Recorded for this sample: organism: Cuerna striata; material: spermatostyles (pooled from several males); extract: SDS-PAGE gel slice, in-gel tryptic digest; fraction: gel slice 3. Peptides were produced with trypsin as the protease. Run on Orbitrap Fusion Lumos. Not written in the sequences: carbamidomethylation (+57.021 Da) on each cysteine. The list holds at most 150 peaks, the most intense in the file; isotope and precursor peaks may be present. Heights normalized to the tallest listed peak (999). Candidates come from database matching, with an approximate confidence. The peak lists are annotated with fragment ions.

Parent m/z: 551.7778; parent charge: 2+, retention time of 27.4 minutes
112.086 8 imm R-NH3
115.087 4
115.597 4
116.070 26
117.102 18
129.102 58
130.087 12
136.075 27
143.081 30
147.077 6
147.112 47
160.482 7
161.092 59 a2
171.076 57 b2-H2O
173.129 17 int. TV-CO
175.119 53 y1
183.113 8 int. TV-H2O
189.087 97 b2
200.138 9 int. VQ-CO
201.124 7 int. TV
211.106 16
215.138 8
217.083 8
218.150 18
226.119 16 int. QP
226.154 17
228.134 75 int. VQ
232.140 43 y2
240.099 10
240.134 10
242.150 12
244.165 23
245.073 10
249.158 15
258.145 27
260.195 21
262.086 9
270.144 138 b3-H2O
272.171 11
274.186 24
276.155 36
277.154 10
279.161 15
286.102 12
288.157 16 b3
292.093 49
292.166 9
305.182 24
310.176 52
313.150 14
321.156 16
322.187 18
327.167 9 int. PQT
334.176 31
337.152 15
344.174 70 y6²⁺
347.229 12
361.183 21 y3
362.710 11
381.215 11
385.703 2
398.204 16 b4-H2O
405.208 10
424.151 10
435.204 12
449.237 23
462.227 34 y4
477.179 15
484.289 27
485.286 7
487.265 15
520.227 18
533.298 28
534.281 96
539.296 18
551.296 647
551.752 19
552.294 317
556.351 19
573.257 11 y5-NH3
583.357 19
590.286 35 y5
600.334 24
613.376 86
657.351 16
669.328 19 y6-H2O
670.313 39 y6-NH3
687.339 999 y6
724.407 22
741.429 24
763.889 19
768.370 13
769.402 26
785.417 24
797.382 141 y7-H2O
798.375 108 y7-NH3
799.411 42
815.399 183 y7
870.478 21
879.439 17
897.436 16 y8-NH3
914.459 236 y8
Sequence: STVQPQTEGR (prob. 0.99)
Calculated mass: 1101.5415 Da | Error: -0.4 ppm | Share of listed intensity explained: 51% | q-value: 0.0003 | Neutral mass: 1101.541 Da